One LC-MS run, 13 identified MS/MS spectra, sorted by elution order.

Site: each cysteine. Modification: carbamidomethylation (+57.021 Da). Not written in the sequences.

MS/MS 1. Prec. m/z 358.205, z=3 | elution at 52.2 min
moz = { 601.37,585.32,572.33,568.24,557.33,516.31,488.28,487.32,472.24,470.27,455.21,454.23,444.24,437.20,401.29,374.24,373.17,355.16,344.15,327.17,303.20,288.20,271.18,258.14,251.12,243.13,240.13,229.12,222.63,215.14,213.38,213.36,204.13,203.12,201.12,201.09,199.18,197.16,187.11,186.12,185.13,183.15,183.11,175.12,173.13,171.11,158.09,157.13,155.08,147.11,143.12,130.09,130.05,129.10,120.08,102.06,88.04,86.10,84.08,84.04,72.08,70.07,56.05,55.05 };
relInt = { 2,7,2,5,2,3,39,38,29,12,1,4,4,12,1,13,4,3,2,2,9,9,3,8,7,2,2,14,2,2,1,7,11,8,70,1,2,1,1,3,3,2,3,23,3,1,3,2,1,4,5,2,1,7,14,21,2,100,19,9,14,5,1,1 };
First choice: KEDVLEALR (firm, 99%)
Molecular formula: C46H81N13O16; Calculated monoisotopic mass: 1071.5924 Da; Taxon: Cryptococcus neoformans
Interpreted peaks:
ion	m/z
y1+	175.12
y2+	288.20
y4+	488.28
y5+	601.37
b2+	258.14
b3+	373.17
b4+	472.24
b5+	585.32
y1-NH3+	158.09
y2-NH3+	271.18
y4-H2O+	470.27
b2-H2O+	240.13
b3-H2O+	355.16
b4-H2O+	454.23
b4-NH3+	455.21
a4+	444.24
a5+	557.33
int(AL-CO)	157.13
int(AL)	185.13
int(EA)	201.09
int(LE-CO)	215.14
int(LE)	243.13
int(EDV)	344.15
imm V	72.08
imm E-H2O	84.04
imm K-NH3	84.08
imm L/I	86.10
imm D	88.04
imm E	102.06

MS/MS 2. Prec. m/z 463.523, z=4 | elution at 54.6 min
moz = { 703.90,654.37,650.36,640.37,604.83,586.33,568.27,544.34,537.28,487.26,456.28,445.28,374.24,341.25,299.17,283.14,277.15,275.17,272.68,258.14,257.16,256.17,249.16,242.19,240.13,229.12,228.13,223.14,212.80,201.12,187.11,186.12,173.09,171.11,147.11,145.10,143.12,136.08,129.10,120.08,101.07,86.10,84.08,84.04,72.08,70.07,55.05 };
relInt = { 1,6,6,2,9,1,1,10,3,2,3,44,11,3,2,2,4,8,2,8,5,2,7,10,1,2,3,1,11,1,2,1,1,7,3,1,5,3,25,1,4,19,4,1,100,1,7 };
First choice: IKVDGKPGQLGDVVAVQK (firm, 99%)
Molecular formula: C82H143N23O25; Calculated monoisotopic mass: 1850.0625 Da; Taxon: Cryptococcus neoformans
Interpreted peaks:
ion	m/z
y1+	147.11
y2+	275.17
y3+	374.24
y4+	445.28
y4++	223.14
y5+	544.34
y5++	272.68
b2+	242.19
b3+	341.25
b4+	456.28
b12++	604.83
b13++	654.37
b14++	703.90
y1-H2O+	129.10
y2-H2O+	257.16
y2-NH3+	258.14
int(LG-CO)	143.12
int(LG)	171.11
int(GK)	186.12
int(VQ)	228.13
int(PGQ)	283.14
int(GQL)	299.17
int(PGQLGD)	568.27
imm P	70.07
imm V	72.08
imm Q-NH3	84.04
imm K-NH3	84.08
imm L/I	86.10
imm Q	101.07

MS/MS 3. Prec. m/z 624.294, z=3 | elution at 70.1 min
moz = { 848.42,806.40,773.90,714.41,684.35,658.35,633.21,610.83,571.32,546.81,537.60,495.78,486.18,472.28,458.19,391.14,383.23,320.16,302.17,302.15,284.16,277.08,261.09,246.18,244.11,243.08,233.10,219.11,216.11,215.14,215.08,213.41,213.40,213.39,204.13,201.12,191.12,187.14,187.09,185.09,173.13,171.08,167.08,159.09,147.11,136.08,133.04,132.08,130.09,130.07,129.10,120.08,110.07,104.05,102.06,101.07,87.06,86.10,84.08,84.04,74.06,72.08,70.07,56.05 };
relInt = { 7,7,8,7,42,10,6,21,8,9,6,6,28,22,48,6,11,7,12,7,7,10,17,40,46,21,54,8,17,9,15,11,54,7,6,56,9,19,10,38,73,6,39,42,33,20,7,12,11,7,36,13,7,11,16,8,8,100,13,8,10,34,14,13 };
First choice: EMGWM(ox)ETYLNKPEVK (firm, 99%)
Molecular formula: C83H127N19O26S2; Calculated monoisotopic mass: 1869.8641 Da; Taxon: Cryptococcus neoformans
Interpreted peaks:
ion	m/z
y1+	147.11
y1++	74.06
y2+	246.18
y4+	472.28
y6+	714.41
y8++	495.78
y10++	610.83
y11++	684.35
y13+++	537.60
b2+	261.09
y1-H2O+	129.10
y1-NH3+	130.09
b2-H2O+	243.08
b4-H2O+	486.18
b5-H2O+	633.21
a1+	102.06
a2+	233.10
int(GW-CO)	216.11
int(GW)	244.11
int(M(ox)E)	277.08
int(GWM(ox))	391.14
imm P	70.07
imm V	72.08
imm E-H2O	84.04
imm K-NH3	84.08
imm L/I	86.10
imm N	87.06
imm M	104.05
imm Y	136.08
imm W	159.09

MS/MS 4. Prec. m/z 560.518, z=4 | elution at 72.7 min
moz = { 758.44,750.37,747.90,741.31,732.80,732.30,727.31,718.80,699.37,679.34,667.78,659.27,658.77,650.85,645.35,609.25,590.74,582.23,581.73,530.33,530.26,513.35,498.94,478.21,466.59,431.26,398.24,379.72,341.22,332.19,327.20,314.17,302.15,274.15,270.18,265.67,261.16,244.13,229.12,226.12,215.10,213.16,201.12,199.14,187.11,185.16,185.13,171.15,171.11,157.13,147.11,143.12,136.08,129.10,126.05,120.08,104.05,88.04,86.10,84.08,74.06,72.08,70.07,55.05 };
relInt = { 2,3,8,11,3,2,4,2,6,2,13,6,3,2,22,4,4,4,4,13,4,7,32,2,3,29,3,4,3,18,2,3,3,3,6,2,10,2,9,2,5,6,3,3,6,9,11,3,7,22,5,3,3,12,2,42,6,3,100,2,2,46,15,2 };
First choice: QDHNGFTHQDPGFLDVVANK (good, 90%)
Molecular formula: C98H143N29O32; Calculated monoisotopic mass: 2238.0454 Da; Taxon: Cryptococcus neoformans
Interpreted peaks:
ion	m/z
y1+	147.11
y1++	74.06
y2+	261.16
y3+	332.19
y4+	431.26
y5+	530.33
y5++	265.67
y6+	645.35
y7+	758.44
y7++	379.72
b10++	590.74
b12++	667.78
b13++	741.31
y1-H2O+	129.10
y2-NH3+	244.13
b10-H2O++	581.73
b10-NH3++	582.23
b12-H2O++	658.77
b12-NH3++	659.27
b13-H2O++	732.30
b13-NH3++	732.80
int(VA-CO)	143.12
int(VA)	171.11
int(VV-CO)	171.15
int(DV-CO)	187.11
int(VV)	199.14
int(LD-CO)	201.12
int(DV)	215.10
int(LD)	229.12
int(VVA)	270.18
int(PGF)	302.15
int(DVV)	314.17
int(HQDP)	478.21
int(PGFLD)	530.26
imm P	70.07
imm V	72.08
imm K-NH3	84.08
imm L/I	86.10
imm D	88.04
imm F	120.08

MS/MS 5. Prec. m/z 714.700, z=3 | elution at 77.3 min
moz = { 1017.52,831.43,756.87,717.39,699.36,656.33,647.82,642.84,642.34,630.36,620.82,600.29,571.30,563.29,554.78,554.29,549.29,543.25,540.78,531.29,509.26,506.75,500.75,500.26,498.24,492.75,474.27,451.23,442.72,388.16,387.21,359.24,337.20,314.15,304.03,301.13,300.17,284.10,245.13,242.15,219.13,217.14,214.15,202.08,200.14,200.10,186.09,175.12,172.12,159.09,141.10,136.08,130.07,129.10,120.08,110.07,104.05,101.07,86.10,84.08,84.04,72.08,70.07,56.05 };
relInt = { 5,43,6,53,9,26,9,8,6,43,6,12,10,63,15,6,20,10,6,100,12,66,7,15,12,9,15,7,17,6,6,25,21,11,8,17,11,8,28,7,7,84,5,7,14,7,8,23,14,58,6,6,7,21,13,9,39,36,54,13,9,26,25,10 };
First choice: KAHYAQGQQLWNSVGDALR (firm, 99%)
Molecular formula: C94H144N30O28; Calculated monoisotopic mass: 2141.0766 Da; Taxon: Cryptococcus neoformans
Interpreted peaks:
ion	m/z
y1+	175.12
y3+	359.24
y4+	474.27
y5+	531.29
y6+	630.36
y7+	717.39
y8+	831.43
y9+	1017.52
y9++	509.26
b2+	200.14
b3+	337.20
b4+	500.26
b5+	571.30
b6+	699.36
b8++	442.72
b9++	506.75
b10++	563.29
b11++	656.33
b13++	756.87
y9-NH3++	500.75
y11-H2O++	620.82
b9-NH3++	498.24
b10-H2O++	554.29
b10-NH3++	554.78
b11-NH3++	647.82
int(QG)	186.09
int(AQ)	200.10
int(NS)	202.08
int(QL-CO)	214.15
int(QL)	242.15
int(LW)	300.17
int(HY)	301.13
int(QGQ)	314.15
int(WNS)	388.16
imm V	72.08
imm Q-NH3	84.04
imm K-NH3	84.08
imm L/I	86.10
imm Q	101.07
imm H	110.07
imm Y	136.08
imm W	159.09

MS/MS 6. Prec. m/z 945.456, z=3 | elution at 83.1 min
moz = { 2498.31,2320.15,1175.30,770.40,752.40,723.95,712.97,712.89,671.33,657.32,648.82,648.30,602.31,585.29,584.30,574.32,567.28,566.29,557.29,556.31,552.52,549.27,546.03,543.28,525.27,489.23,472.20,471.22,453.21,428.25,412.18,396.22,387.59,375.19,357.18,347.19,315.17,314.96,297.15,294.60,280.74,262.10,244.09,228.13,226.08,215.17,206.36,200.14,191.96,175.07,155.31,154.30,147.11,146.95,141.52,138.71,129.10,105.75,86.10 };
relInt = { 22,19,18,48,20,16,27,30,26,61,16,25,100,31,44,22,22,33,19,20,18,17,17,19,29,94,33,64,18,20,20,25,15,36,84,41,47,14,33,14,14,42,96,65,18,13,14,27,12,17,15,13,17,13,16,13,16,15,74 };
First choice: SSSINISVPTGEDGDFVERPVPEQM(ox)K (good, 90%)
Molecular formula: C120H192N32O45S; Calculated monoisotopic mass: 2833.3440 Da; Taxon: Cryptococcus neoformans
Interpreted peaks:
ion	m/z
y1+	147.11
y5+	648.30
b2+	175.07
b3+	262.10
b4+	375.19
b5+	489.23
b6+	602.31
y1-H2O+	129.10
b3-H2O+	244.09
b4-H2O+	357.18
b5-H2O+	471.22
b5-NH3+	472.20
b6-H2O+	584.30
b6-NH3+	585.29
b7-H2O+	671.33
b8-H2O+	770.40
a4+	347.19
a6+	574.32
int(IN-CO)	200.14
int(IN)	228.13
int(SIN-H2O)	297.15
int(SIN)	315.17
int(SINI)	428.25
imm L/I	86.10

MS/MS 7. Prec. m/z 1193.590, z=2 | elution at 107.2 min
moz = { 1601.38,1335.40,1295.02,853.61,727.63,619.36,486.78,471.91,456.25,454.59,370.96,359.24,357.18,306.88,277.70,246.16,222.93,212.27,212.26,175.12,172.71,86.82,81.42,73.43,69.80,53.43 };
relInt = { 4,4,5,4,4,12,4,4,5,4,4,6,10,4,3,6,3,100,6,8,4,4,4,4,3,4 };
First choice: IDQVFFGNVTQTDNSTPYLAR (good, 90%)
Molecular formula: C106H160N28O35; Calculated monoisotopic mass: 2385.1601 Da; Taxon: Cryptococcus neoformans
Interpreted peaks:
ion	m/z
y1+	175.12
y2+	246.16
y3+	359.24
y5+	619.36
b3+	357.18
b4+	456.25

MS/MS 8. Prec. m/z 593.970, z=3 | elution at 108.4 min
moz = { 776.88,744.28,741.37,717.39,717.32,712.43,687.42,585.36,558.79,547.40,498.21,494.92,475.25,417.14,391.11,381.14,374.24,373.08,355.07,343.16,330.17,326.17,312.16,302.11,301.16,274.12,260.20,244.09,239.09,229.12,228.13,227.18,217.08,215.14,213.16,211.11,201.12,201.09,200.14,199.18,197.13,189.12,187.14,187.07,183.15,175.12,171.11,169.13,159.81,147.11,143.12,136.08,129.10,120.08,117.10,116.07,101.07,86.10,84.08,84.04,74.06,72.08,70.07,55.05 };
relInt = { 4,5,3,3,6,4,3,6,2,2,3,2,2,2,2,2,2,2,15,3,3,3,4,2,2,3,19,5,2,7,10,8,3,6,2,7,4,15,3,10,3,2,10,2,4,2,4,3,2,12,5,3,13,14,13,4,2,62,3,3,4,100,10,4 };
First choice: VQDWDFEKFPIDLK (good, 90%)
Molecular formula: C85H122N18O24; Calculated monoisotopic mass: 1778.8879 Da; Taxon: Cryptococcus neoformans
Interpreted peaks:
ion	m/z
y1+	147.11
y1++	74.06
y2+	260.20
y5+	585.36
y12++	776.88
b2+	228.13
b3+	343.16
y1-H2O+	129.10
b2-NH3+	211.11
a2+	200.14
int(ID-CO)	201.12
int(ID)	229.12
int(QD)	244.09
int(DW-CO)	274.12
int(DW)	302.11
int(PID)	326.17
int(DWD)	417.14
imm P	70.07
imm V	72.08
imm E-H2O	84.04
imm K-NH3	84.08
imm L/I	86.10
imm Q	101.07
imm F	120.08

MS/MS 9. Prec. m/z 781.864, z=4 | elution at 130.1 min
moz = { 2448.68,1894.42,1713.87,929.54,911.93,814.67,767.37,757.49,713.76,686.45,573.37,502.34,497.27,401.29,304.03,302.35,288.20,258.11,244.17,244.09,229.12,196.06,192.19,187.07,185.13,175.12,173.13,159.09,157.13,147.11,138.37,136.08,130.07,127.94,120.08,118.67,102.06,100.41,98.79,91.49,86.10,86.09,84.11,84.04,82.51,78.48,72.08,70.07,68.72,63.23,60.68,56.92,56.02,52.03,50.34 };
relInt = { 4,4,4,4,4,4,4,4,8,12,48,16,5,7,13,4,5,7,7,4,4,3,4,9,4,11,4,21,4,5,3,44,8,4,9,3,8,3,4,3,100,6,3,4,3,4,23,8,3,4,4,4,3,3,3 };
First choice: LTGGPANSGCLGYGEAGGM(ox)GEGWGDAIATLIR (good, 90%)
Molecular formula: C132H206N38O46S2; Calculated monoisotopic mass: 3123.4390 Da; Taxon: Cryptococcus neoformans
Interpreted peaks:
ion	m/z
y1+	175.12
y2+	288.20
y3+	401.29
y4+	502.34
y5+	573.37
y6+	686.45
y7+	757.49
y9+	929.54
b6+	497.27
a3+	244.17
int(AI-CO)	157.13
int(AI)	185.13
int(GE)	187.07
int(GEG)	244.09
int(GEA)	258.11
imm P	70.07
imm E-H2O	84.04
imm L/I	86.10
imm E	102.06
imm Y	136.08
imm W	159.09

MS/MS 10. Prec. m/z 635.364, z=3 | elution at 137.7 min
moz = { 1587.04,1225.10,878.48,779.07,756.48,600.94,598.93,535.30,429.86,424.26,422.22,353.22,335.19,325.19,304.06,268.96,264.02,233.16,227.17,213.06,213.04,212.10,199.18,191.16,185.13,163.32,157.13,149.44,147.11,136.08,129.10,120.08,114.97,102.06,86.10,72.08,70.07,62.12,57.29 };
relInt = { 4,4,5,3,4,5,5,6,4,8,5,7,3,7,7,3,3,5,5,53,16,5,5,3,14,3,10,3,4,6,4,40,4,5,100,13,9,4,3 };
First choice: LAASVPNLFILETLSSTK (good, 90%)
Molecular formula: C87H146N20O27; Calculated monoisotopic mass: 1903.0666 Da; Taxon: Cryptococcus neoformans
Interpreted peaks:
ion	m/z
y1+	147.11
y3+	335.19
y4+	422.22
y5+	535.30
y8+	878.48
b2+	185.13
y1-H2O+	129.10
b4-H2O+	325.19
b5-H2O+	424.26
a2+	157.13
int(IL-CO)	199.18
int(PN)	212.10
int(IL)	227.17
imm P	70.07
imm V	72.08
imm L/I	86.10
imm E	102.06
imm F	120.08

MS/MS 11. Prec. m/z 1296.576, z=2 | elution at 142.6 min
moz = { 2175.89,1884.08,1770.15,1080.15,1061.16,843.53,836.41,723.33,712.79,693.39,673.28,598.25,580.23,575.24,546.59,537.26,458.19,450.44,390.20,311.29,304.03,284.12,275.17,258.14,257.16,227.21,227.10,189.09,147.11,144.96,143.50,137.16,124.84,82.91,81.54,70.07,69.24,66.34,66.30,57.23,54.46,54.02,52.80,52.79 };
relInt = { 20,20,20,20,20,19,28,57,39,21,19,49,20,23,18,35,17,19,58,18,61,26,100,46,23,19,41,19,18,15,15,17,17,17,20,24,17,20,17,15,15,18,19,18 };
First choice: GSSPEGTGYDIYDIWDLGEFDQK (good, 90%)
Molecular formula: C116H162N26O42; Calculated monoisotopic mass: 2591.1340 Da; Taxon: Cryptococcus neoformans
Interpreted peaks:
ion	m/z
y1+	147.11
y2+	275.17
y3+	390.20
y4+	537.26
y6+	723.33
y7+	836.41
b5+	458.19
b8+	673.28
y2-H2O+	257.16
y2-NH3+	258.14
b7-H2O+	598.25
int(PEG)	284.12
imm P	70.07

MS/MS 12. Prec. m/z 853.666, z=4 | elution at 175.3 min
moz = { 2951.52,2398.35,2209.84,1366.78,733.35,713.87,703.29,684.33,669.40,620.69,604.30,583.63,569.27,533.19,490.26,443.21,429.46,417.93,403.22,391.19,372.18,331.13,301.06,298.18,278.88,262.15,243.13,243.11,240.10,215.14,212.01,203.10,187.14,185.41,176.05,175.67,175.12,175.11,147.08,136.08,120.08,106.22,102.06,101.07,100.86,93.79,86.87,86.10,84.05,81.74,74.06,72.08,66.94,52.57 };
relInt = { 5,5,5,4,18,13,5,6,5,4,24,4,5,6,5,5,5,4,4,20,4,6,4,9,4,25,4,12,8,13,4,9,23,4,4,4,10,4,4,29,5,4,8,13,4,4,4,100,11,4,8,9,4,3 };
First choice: TTISDQLSSTLNQLQAELEQSDLYENVESR (good, 90%)
Molecular formula: C142H231N39O58; Calculated monoisotopic mass: 3410.6325 Da; Taxon: Cryptococcus neoformans
Interpreted peaks:
ion	m/z
y1+	175.12
y2+	262.15
y3+	391.19
y4+	490.26
y5+	604.30
y6+	733.35
b2+	203.10
b4+	403.22
b3-H2O+	298.18
a1+	74.06
a2+	175.11
int(TI-CO)	187.14
int(TI)	215.14
int(NQ)	243.11
int(EL)	243.13
int(SDQ)	331.13
int(ELE)	372.18
int(AELE)	443.21
imm V	72.08
imm E-H2O	84.05
imm L/I	86.10
imm Q	101.07
imm E	102.06
imm Y	136.08

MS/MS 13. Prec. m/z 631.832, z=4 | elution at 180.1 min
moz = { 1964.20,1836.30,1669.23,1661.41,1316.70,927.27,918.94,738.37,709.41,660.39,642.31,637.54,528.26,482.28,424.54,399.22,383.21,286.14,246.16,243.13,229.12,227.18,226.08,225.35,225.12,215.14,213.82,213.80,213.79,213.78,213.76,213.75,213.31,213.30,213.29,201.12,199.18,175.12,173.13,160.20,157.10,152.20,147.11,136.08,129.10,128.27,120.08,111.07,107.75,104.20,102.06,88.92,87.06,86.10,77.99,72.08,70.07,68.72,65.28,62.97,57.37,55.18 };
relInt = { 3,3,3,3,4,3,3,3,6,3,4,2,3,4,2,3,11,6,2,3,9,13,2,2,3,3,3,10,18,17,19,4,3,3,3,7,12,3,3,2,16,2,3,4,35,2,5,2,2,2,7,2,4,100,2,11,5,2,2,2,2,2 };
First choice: GVELENLLDLSNEEFINLVHAR (good, 90%)
Molecular formula: C111H178N30O37; Calculated monoisotopic mass: 2523.2969 Da; Taxon: Cryptococcus neoformans
Interpreted peaks:
ion	m/z
y1+	175.12
y2+	246.16
y3+	383.21
y4+	482.28
y6+	709.41
b2+	157.10
b3+	286.14
b4+	399.22
b5+	528.26
b6+	642.31
b7-NH3+	738.37
a2+	129.10
int(LS-CO)	173.13
int(LL-CO)	199.18
int(LS)	201.12
int(EL-CO)	215.14
int(EL-H2O)	225.12
int(LL)	227.18
int(VE)	229.12
int(EL)	243.13
imm V	72.08
imm L/I	86.10
imm N	87.06
imm E	102.06
imm F	120.08

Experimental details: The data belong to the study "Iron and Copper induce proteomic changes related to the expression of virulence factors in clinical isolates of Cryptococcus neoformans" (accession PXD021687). Species of origin: Cryptococcus neoformans VNI. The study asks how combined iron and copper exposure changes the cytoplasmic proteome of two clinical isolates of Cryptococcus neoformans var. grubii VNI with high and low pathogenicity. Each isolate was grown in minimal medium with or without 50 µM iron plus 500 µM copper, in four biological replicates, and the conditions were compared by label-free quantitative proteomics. Conditions of this sample: strain: clinical isolate 2807 (VNI); material: cytoplasmic protein extract of yeast cells; medium: minimal medium. The peptides result from digestion with trypsin. The instrument in this experiment was Q Exactive HF.